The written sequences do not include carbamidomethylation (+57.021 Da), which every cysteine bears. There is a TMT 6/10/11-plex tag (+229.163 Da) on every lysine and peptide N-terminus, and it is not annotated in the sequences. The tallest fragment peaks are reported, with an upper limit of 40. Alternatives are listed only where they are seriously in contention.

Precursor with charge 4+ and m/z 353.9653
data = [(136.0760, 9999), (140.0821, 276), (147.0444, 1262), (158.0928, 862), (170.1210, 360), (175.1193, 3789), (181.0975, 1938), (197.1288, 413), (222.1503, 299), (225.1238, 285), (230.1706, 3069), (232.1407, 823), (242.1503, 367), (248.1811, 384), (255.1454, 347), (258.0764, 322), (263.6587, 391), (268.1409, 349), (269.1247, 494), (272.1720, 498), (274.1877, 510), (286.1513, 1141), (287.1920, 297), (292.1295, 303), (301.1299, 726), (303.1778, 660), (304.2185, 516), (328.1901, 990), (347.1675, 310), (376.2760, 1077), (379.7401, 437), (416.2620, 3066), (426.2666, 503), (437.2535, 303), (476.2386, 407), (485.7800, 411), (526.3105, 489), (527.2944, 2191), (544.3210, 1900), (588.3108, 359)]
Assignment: GRPDEKPR
Confidence: 99%
Monoisotopic mass: 1411.8301 Da; Backbone bonds with an ion: 6 of 7; From protein: Hepatoma-derived growth factor-related protein 2 (Hdgfl2, Q3UMU9); Residues: 430-437; Protein's organism: Mus musculus; Neutral mass: 1411.832 Da; Stretches of unproven order: E5-K6
Fragment matches:
175.1193	y1
272.1720	y2
379.7401	y4(2+)
437.2535	y5(2+)
485.7800	y6(2+)
287.1920	b1
222.1503	b2(2+)
328.1901	b4(2+)
158.0928	y1-17
255.1454	y2-17
426.2666	b2-17
230.1706	intact tag

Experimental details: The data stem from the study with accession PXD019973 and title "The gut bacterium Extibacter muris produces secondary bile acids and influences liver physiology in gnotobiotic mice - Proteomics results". Organism of origin: Mus musculus. The digest was prepared with trypsin. Analysis was carried out on Q Exactive HF.